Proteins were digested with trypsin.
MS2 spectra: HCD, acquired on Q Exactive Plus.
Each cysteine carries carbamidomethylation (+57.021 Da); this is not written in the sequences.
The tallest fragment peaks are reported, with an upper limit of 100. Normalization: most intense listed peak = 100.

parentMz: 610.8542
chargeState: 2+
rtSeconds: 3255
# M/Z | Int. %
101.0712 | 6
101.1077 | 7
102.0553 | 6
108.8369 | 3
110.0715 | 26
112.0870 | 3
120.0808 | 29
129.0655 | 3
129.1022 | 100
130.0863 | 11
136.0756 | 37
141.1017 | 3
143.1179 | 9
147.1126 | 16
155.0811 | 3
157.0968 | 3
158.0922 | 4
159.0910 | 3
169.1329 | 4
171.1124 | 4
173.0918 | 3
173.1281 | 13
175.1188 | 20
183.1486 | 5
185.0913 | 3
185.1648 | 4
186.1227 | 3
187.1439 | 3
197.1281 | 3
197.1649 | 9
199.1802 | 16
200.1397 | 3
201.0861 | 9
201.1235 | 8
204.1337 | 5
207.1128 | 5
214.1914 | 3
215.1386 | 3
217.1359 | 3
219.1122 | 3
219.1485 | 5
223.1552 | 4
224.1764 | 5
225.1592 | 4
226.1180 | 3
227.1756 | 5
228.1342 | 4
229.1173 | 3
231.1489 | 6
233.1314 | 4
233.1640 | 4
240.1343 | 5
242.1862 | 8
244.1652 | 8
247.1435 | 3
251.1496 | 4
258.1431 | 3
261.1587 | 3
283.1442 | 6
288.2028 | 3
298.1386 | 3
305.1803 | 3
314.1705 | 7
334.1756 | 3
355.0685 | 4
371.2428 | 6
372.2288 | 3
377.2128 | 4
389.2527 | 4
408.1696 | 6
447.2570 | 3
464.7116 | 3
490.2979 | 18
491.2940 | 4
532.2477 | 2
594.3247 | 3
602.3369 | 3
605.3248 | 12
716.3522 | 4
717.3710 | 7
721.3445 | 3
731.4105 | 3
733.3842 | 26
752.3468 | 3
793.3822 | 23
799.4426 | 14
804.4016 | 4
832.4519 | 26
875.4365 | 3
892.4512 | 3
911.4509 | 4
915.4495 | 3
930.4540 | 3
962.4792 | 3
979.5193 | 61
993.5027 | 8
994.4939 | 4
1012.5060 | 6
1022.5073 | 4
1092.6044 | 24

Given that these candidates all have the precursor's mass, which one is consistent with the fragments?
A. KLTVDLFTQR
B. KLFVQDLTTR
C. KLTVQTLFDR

B - KLFVQDLTTR. Ion matches (b and y): 4 for A, 11 for B and 4 for C.

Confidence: near certain, 99%
Matched peaks: 101.0712 = imm Q, 101.1077 = a(1)+, 112.0870 = imm R-NH3, 120.0808 = imm F, 158.0922 = y(1)-NH3+, 175.1188 = y(1)+, 214.1914 = a(2)+, 224.1764 = b(2)-H2O+, 225.1592 = b(2)-NH3+, 242.1862 = b(2)+, 371.2428 = b(3)-H2O+, 372.2288 = b(3)-NH3+, 377.2128 = y(3)+, 389.2527 = b(3)+, 490.2979 = y(4)+, 602.3369 = precursor-NH3++, 605.3248 = y(5)+, 716.3522 = y(6)-NH3+, 731.4105 = b(6)+, 733.3842 = y(6)+, 832.4519 = y(7)+, 979.5193 = y(8)+, 1092.6044 = y(9)+